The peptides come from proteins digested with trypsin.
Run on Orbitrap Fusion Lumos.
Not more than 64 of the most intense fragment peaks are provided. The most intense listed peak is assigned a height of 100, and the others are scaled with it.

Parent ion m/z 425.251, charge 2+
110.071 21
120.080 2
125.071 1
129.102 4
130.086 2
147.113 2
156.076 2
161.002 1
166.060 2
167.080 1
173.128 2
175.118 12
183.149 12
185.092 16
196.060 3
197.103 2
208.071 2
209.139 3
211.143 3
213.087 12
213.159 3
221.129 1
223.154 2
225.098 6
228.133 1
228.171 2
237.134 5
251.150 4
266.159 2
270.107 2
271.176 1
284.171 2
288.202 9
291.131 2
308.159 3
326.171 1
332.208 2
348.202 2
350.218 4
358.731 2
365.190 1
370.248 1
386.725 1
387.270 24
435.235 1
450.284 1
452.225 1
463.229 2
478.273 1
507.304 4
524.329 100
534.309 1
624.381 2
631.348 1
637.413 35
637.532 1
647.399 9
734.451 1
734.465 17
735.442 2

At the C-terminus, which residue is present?
Arginine, written R.

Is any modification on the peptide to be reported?
No, none to report.

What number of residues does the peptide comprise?
Length: 7 residues.

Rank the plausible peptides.
DPLHVLR
Chance of being right: 99%
Lower-ranked matches: none found

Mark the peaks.
imm(H) = 110.071; y1 = 175.118; internal-PL-CO = 183.149; a2 = 185.092; internal-HV-CO = 209.139; internal-PL = 211.143; b2 = 213.087; internal-VL = 213.159; internal-LH-CO = 223.154; internal-HV = 237.134; internal-LH = 251.150; y2-NH3 = 271.176; y2 = 288.202; b3-H2O = 308.159; b3 = 326.171; internal-PLH = 348.202; internal-LHV = 350.218; y3-NH3 = 370.248; y3 = 387.270; a4 = 435.235; b4 = 463.229; y4-NH3 = 507.304; y4 = 524.329; y5 = 637.413; y6 = 734.465

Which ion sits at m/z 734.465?
The peak at m/z 734.465 is assigned to y6, which represents the last 6 residues (PLHVLR), charge 1+.